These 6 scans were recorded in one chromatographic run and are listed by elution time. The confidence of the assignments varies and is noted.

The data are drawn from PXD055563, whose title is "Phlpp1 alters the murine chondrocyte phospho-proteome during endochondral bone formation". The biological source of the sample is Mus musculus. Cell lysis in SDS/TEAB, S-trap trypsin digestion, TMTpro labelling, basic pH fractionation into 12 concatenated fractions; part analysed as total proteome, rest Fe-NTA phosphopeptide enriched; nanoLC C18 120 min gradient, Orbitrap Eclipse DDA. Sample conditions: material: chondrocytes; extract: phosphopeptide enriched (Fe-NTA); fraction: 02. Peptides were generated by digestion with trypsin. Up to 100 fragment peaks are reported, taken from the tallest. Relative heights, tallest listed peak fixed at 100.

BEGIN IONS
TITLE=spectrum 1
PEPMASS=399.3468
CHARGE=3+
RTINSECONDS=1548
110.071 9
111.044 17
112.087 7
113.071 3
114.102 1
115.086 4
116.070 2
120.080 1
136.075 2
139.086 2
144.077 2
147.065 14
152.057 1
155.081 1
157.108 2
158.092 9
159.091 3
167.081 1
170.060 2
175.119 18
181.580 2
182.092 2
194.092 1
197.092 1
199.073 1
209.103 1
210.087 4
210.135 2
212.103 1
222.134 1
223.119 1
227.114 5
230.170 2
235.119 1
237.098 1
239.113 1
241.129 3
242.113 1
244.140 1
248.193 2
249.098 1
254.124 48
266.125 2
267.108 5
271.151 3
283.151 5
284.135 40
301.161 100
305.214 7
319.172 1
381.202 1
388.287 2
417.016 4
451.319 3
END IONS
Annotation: nothing assigned
Putative peptide: unassigned

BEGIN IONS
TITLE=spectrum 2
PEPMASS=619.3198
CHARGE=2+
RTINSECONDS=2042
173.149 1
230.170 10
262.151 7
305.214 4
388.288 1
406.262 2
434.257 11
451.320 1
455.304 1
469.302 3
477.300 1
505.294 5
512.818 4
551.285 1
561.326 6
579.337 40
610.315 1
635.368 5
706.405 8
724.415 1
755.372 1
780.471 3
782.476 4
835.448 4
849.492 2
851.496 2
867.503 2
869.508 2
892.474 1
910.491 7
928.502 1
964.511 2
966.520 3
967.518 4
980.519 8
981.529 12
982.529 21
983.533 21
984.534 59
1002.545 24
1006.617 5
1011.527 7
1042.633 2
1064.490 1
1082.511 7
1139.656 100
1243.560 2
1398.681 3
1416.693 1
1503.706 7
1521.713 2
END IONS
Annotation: nothing assigned
Putative peptide: unassigned

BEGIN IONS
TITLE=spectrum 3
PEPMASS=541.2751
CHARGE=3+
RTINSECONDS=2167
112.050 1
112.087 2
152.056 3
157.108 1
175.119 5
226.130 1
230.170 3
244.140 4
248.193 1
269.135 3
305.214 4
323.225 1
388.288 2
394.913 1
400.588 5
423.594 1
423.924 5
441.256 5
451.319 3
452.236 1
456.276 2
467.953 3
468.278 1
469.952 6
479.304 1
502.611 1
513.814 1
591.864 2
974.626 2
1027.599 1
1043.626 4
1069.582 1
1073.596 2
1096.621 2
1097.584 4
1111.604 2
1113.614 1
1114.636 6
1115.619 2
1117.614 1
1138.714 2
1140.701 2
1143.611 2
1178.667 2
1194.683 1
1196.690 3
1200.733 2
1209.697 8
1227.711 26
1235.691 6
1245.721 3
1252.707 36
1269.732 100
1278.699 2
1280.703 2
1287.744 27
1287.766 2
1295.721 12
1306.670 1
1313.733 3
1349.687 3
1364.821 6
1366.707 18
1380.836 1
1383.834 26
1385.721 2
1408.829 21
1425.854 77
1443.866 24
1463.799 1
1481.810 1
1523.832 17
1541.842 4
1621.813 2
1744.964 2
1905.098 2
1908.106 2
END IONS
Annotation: y1+ +R 175.119 | b1+ +[TMTpro]-Y 468.278 | b3++ +GK[TMTpro] 479.304 | b5+ +S[Phospho]R 1280.703 | y1-H2O+ 157.108 | y2-H3PO4+ 244.140 | b4-H3PO4++ 513.814 | b5-H3PO4++ 591.864 | a5+ 1252.707 | p+ 1621.813 | immonium R-NH3 112.087 | intact tag 305.214
Putative peptide: [TMTpro]-YGK[TMTpro]S[Phospho]RS[Phospho]R
Conf.: very likely
Also possible: -

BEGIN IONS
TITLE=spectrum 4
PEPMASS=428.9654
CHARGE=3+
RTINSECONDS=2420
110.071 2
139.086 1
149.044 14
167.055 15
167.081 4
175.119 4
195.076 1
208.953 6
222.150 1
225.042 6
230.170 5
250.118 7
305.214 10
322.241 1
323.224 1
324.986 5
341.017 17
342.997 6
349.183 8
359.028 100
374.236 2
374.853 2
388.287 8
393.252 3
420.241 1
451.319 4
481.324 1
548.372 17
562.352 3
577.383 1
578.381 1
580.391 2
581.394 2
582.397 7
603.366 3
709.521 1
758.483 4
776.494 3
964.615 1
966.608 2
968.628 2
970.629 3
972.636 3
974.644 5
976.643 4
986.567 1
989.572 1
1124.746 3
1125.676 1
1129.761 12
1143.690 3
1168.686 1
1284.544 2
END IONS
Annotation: nothing assigned
Putative peptide: unknown

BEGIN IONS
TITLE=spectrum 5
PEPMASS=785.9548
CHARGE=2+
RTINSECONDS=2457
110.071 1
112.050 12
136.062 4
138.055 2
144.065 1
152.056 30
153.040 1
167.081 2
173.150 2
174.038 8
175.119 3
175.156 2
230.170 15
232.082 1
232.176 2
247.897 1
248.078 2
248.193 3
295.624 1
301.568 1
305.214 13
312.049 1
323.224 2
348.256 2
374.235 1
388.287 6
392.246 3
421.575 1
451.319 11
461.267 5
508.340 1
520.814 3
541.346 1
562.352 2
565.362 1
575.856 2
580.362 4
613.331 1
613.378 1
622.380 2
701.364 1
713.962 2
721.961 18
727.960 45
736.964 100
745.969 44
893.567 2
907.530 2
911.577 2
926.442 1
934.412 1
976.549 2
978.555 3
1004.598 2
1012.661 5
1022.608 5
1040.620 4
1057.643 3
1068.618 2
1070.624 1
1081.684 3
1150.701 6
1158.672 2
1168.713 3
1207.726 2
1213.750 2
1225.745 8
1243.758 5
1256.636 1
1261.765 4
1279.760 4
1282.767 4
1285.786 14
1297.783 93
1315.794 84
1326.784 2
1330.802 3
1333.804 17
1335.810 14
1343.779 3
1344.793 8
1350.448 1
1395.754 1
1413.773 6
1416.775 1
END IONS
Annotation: nothing assigned
Putative peptide: no reliable match

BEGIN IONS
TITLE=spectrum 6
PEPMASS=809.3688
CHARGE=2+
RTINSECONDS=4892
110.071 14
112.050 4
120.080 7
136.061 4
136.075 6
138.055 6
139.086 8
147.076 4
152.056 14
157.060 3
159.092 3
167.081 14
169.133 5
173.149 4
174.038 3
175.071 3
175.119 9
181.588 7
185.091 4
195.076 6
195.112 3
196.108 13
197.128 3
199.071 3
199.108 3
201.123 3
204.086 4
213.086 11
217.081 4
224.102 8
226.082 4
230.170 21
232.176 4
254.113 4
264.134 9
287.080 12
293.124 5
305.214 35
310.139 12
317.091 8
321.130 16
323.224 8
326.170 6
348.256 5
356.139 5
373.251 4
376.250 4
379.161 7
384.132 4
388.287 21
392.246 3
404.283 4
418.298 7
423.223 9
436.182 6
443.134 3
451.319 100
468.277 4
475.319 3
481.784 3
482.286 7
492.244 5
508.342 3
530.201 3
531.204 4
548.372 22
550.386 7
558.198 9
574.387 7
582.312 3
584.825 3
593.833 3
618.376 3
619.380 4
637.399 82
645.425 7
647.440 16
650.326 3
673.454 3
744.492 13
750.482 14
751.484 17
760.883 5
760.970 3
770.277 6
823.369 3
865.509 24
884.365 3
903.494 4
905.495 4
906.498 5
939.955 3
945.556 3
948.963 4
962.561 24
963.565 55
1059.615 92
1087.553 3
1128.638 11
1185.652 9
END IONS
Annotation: nothing assigned
Putative peptide: unidentified